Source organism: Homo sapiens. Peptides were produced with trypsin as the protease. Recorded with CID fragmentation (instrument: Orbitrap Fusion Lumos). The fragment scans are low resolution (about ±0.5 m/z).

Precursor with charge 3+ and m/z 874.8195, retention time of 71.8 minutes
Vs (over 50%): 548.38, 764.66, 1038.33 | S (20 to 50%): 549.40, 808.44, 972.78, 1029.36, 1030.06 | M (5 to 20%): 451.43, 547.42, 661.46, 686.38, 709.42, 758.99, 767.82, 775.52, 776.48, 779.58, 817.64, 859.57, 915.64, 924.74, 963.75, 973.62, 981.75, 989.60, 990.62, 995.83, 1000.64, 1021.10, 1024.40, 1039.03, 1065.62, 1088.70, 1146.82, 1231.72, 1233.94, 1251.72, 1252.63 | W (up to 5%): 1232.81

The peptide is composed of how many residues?
19 residues.

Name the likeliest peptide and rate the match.
ISMPGFK[+304.2071]GEGPEVDVNLPK[+304.2071]
Conf.: confident

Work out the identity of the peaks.
451.43: y1+, 548.38: y2+, 549.40: y2+ isotope, 661.46: y3+, 686.38: y10++, 764.66: y16+++, 767.82: b12++, 775.52: y4+, 776.48: y4+ isotope, 779.58: y12++, 808.44: b13-H2O++ or y17+++, 817.64: b13++, 915.64: b15-H2O++, 924.74: b15++, 972.78: b16-H2O++, 981.75: b16++, 989.60: y6+, 990.62: y6+ isotope, 995.83: y13++, 1038.33: b17++, 1065.62: b7+, 1088.70: y7+, 1251.72: b9+, 1252.63: b9+ isotope